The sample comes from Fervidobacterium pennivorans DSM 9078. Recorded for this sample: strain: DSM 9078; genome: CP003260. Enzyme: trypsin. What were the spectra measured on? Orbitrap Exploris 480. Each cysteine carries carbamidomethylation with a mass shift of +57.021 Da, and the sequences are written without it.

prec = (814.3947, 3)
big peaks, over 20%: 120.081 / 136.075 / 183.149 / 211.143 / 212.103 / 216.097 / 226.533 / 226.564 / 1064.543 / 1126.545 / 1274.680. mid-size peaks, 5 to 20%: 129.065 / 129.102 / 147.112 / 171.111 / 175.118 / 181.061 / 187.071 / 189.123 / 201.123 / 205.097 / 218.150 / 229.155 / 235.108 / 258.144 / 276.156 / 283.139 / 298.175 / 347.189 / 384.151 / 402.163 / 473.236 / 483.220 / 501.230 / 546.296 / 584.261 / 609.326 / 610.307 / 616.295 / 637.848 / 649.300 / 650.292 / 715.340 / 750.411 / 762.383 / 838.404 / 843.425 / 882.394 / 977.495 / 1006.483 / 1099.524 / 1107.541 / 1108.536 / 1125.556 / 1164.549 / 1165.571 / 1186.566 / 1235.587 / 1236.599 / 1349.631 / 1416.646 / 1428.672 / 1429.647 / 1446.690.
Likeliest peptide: TNPSFSFTLPNAGTYSFYVEAK
Chance of being right: 99%
Monoisotopic mass: 2440.1587 Da
Protein match: GLUG motif-containing protein (Ferpe_1998, H9UEV3)
Protein positions: 81-102
Species: Fervidobacterium pennivorans
Neutral mass: 2440.162 Da
Stretches of unproven order: T1-N2, P3-T8, S16-F17, Y18-V19
Ions assigned: imm F at 120.081; y1-H2O at 129.102; imm Y at 136.075; y1 at 147.112; y2-NH3 at 201.123; b2 at 216.097; y2 at 218.150; internal PNA at 283.139; y3 at 347.189; internal FSFT at 483.220; y5 at 609.326; y13-NH3^2+ at 715.340; y7 at 843.425; b8 at 882.394; y8 at 1006.483; y9 at 1107.541; y9 isotope at 1108.536; y10 at 1164.549; y11 at 1235.587; y11 isotope at 1236.599; y12 at 1349.631; y13-H2O at 1428.672; y13-NH3 at 1429.647; y13 at 1446.690